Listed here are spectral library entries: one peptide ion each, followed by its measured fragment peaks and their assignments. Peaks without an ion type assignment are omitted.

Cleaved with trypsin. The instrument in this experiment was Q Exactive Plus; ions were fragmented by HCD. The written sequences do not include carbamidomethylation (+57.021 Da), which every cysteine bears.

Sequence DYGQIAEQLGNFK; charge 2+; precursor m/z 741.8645
{120.080, 312} "immonium F"
{129.102, 437} "y1-18"
{130.086, 168} "y1-17"
{136.075, 450} "immonium Y"
{143.117, 76} "int(LG-28)"
{147.112, 286} "y1"
{157.133, 103} "int(IA-28)"
{171.112, 57} "int(LG)"
{185.128, 89} "int(IA)"
{186.086, 282} "int(GQ)"
{201.086, 57} "int(AE)"
{251.101, 1000} "a2"
{258.108, 49} "int(EQ)"
{279.096, 543} "b2"
{294.180, 124} "y2"
{299.170, 70} "int(GQI)"
{318.106, 54} "b3-18"
{329.145, 99} "int(AEQ)"
{336.117, 136} "b3"
{349.149, 84} "int(YGQ)"
{408.223, 102} "y3"
{464.175, 217} "b4"
{465.243, 329} "y4"
{577.255, 62} "b5"
{578.330, 210} "y5"
{689.361, 109} "y6-17"
{706.387, 145} "y6"
{817.423, 66} "y7-18"
{835.427, 241} "y7"
{888.455, 47} "y8-18"
{889.442, 86} "y8-17"
{906.464, 762} "y8"
{1019.547, 337} "y9"
{1204.630, 122} "y11"
Probability: 99%